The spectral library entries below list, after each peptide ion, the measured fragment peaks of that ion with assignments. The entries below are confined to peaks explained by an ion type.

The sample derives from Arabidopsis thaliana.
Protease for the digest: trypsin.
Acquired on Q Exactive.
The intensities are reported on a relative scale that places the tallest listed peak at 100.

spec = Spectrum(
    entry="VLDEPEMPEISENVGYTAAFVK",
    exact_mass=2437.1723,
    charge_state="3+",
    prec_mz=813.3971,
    mass=[856.454, 227.102, 636.368, 1069.567, 1040.463, 1285.642, 799.430, 328.187, 185.164, 670.306, 457.226, 955.525, 464.284, 393.249, 173.128, 1268.634, 213.160, 217.082, 683.325, 245.076, 331.124, 584.240, 201.123, 1624.825, 340.186, 535.325, 1398.715, 147.113, 1198.604, 807.726, 246.180, 429.236, 697.321, 991.495, 471.169, 229.118, 427.219, 391.200, 556.259],
    int=[100, 21, 18, 18, 17, 16, 16, 15, 14, 14, 13, 11, 10, 9, 9, 9, 9, 8, 8, 7, 7, 7, 7, 7, 6, 6, 6, 6, 6, 6, 6, 5, 5, 5, 5, 5, 4, 3, 3],
    label=["y8", "internal EP", "y6", "y10", "b9", "y12", "y7", "b3", "a2", "internal PEISEN", "b4", "y9", "y4", "y3", "internal IS-CO", "y12-NH3", "b2", "internal SE", "b6", "internal DE", "internal SEN", "internal PEMPE", "internal IS", "y15", "internal PEI", "y5", "y13", "y1", "y11", "p-NH3^3", "y2", "a4", "internal PEMPEI", "y18^2", "internal DEPE", "internal LD", "internal PEIS", "internal TAAF", "internal PEISE"]
)
Est. probability: 99%

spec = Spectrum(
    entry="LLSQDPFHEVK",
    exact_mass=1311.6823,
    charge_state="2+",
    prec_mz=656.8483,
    mass=[1086.519, 756.403, 199.180, 543.764, 871.428, 227.175, 600.306, 331.124, 512.285, 1067.512, 147.112, 216.098, 982.462, 1199.602, 246.181, 511.229, 610.298, 375.227, 999.487, 534.759, 491.735, 557.292, 938.479, 659.348, 183.113, 267.108, 591.300, 491.243, 1166.587, 444.207, 201.124, 357.212, 244.092, 378.705, 738.393, 382.187, 173.129, 436.221, 853.416, 366.178, 296.196, 539.279, 311.171, 329.183, 249.098],
    int=[100, 89, 57, 40, 32, 25, 18, 15, 14, 13, 11, 10, 10, 10, 10, 10, 9, 8, 8, 8, 7, 6, 5, 5, 5, 4, 4, 4, 4, 4, 4, 4, 3, 3, 3, 3, 3, 3, 3, 2, 2, 2, 2, 2, 2],
    label=["y9", "y6", "a2", "y9^2", "y7", "b2", "y10^2", "internal SQD", "y4", "b9", "y1", "internal SQ", "y8-NH3", "y10", "y2", "internal PFHE", "internal PFHEV", "y3", "y8", "y9-H2O^2", "y8-NH3^2", "b5", "b8", "y5", "internal LS-H2O", "internal HE", "y10-H2O^2", "y8-H2O^2", "b10", "internal LSQD", "internal LS", "y3-H2O", "internal QD", "y6^2", "y6-H2O", "internal PFH", "internal LS-CO", "y7^2", "y7-H2O", "internal HEV", "b3-H2O", "b5-H2O", "internal LSQ-H2O", "internal LSQ", "internal HE-H2O"]
)
Est. probability: 99%